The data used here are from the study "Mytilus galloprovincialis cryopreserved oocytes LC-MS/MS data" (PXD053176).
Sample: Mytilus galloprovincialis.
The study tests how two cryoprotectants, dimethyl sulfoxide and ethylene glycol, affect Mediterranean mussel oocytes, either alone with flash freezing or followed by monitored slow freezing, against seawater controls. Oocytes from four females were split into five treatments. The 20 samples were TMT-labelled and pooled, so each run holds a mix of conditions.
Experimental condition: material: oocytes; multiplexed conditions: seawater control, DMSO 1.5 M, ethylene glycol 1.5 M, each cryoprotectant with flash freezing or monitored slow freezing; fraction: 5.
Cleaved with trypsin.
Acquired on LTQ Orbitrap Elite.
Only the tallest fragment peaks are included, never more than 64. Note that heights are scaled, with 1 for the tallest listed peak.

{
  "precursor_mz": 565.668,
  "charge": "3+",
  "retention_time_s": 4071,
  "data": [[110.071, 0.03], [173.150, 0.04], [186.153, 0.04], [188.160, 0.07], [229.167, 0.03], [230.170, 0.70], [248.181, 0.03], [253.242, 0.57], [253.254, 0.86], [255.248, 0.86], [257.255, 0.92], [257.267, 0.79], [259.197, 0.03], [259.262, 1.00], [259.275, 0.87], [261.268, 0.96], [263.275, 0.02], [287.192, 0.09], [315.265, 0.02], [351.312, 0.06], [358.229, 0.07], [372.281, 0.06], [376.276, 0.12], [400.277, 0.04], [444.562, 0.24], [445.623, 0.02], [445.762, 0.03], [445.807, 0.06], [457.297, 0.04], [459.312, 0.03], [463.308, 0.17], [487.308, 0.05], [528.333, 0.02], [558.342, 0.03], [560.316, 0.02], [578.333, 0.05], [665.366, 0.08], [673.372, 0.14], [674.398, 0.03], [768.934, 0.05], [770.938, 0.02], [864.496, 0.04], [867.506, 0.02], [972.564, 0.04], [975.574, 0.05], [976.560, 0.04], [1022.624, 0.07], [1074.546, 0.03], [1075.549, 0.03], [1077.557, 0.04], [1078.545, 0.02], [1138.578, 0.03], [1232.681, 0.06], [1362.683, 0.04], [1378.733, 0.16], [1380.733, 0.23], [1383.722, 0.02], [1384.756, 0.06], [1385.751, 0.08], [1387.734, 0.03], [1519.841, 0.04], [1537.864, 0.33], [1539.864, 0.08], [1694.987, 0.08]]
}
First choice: [TMT6plex]-GLSADK[TMT6plex]SDSK[TMT6plex] (good)
Formula: C64[13C]12H130N15[15N]3O24
Calculated mass: 1693.9819 Da
Intensity explained: 16%
Cleavages seen: 9 of 9
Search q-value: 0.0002
Peak assignments: 376.276: y1 | 463.308: y2 | 578.333: y3 | 665.366: y4 | 1022.624: y5 | 287.192: b1 | 400.277: b2 | 487.308: b3 | 558.342: b4 | 673.372: b5 | 1232.681: b8 | 259.197: a1 | 372.281: a2 | 459.312: a3 | 1694.987: precursor | 230.170: cleaved tag